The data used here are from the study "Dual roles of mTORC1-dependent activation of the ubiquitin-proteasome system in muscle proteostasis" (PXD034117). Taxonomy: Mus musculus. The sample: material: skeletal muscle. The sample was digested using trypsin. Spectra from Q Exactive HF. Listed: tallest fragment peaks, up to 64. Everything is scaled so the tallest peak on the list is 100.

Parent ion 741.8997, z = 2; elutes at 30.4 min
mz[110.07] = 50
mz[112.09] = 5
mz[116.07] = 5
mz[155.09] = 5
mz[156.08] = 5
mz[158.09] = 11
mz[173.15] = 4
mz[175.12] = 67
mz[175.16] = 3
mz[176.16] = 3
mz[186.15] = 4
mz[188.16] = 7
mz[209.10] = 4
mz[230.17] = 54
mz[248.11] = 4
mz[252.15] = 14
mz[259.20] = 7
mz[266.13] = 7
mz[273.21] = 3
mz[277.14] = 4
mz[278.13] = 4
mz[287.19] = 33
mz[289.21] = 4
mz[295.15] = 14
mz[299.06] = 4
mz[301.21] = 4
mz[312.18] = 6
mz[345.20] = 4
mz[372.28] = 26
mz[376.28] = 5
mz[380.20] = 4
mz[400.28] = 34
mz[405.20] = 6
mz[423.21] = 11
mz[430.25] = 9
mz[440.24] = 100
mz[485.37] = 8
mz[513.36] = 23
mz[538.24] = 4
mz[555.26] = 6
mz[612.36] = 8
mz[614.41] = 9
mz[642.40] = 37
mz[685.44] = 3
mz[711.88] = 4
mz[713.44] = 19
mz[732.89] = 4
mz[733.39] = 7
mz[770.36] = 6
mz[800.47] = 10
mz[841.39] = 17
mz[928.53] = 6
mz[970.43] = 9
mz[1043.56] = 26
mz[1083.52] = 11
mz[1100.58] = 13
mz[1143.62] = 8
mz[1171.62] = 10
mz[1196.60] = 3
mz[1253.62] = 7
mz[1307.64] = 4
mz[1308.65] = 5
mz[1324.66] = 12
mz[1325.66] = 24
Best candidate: (+229.16)-GLLEASQDGAHR, 0.99
Calculated mass: 1481.7789 Da
Mass error: +4.0 ppm
Matched intensity: 80%
Bond coverage: 11 of 11
Order taken from the database: none
Ion assignments:
imm. H 110.07
imm. R-NH3 112.09
y1-NH3+ 158.09
y1+ 175.12
int(AH) 209.10
intact tag 230.17
a1+ 259.20
int(GAH) 266.13
b1+ 287.19
y2-NH3+ 295.15
y2+ 312.18
a2+ 372.28
b2+ 400.28
y4-NH3+ 423.21
y4+ 440.24
a3+ 485.37
b3+ 513.36
y5-NH3+ 538.24
y5+ 555.26
a4+ 614.41
b4+ 642.40
a5+ 685.44
b5+ 713.44
precursor-H2O++ 732.89
precursor-NH3++ 733.39
y7+ 770.36
b6+ 800.47
y8+ 841.39
b7+ 928.53
y9+ 970.43
b8+ 1043.56
y10+ 1083.52
b9+ 1100.58
a10+ 1143.62
b10+ 1171.62
y11+ 1196.60